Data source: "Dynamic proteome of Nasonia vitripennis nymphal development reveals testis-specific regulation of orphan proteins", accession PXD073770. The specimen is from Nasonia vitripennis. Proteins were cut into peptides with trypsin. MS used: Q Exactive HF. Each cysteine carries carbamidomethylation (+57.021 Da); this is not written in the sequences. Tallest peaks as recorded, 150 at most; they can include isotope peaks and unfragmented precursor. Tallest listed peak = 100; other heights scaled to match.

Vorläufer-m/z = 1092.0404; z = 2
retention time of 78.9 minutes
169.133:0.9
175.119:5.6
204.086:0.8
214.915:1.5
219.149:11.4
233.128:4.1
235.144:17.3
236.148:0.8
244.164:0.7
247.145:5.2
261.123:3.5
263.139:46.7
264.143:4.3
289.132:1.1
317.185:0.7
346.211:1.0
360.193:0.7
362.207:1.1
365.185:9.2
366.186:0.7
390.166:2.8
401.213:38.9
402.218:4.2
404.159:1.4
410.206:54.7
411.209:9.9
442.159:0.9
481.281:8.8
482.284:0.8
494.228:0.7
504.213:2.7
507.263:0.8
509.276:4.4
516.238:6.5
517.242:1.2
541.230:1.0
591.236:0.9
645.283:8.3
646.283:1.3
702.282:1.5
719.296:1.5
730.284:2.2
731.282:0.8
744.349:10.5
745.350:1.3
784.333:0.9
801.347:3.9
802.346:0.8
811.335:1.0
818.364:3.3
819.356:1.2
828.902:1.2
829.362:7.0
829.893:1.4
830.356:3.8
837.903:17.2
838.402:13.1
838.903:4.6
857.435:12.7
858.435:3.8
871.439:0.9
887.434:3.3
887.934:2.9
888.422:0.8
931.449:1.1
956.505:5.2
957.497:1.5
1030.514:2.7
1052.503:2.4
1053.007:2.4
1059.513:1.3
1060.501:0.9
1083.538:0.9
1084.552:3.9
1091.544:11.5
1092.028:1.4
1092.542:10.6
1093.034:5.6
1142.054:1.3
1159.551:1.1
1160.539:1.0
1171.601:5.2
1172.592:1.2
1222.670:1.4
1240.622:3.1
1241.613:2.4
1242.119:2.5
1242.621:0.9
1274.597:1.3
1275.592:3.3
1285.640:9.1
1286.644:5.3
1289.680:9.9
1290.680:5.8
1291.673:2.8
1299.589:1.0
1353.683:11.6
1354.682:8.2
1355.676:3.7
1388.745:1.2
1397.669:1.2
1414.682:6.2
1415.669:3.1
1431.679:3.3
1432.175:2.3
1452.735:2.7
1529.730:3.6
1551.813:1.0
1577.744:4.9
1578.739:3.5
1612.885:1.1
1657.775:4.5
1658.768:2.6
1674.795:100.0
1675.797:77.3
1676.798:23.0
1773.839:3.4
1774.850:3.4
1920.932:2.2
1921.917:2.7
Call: YVFVPYENSQVLVEDPER
Conf.: confident
Calculated monoisotopic mass: 2182.0582 Da
Error: +3.7 ppm
Explained intensity: 75%
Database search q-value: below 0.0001
From protein: Fatty acid synthase (100121447, A0A7M7GC03)
Species: Nasonia vitripennis
Stretches of unproven order: Y1-V2, P16-E17
Annotation:
1674.795,y14
1675.797,y14+i
410.206,b3
263.139,b2
401.213,y3
1676.798,y14+2i
235.144,a2
837.903,y14(2+)
838.402,y14(2+)+i
857.435,y7
219.149,int(VF-CO)
744.349,y6
411.209,b3+i
1285.640,y11
481.281,a4
645.283,y5
516.238,y4
1414.682,y12
175.119,y1
1286.644,y11+i
956.505,y8
247.145,int(VF)
1171.601,y10
1577.744,y13
838.903,y14(2+)+2i
1657.775,y14-NH3
509.276,b4
264.143,b2+i
402.218,y3+i
233.128,int(PY-CO)
1084.552,y9
858.435,y7+i
261.123,int(PY)
1578.739,y13+i
887.434,y15(2+)
887.934,y15(2+)+i
390.166,int(PYE)
1658.768,y14-NH3+i
1920.932,y16
719.296,int(PYENSQ)
1092.028,p(2+)
745.350,y6+i
646.283,y5+i
517.242,y4+i
828.902,y14-H2O(2+)
346.211,int(VFV)
591.236,int(PYENS)
236.148,a2+i
507.263,int(FVPY)
482.284,a4+i
360.193,int(VPY)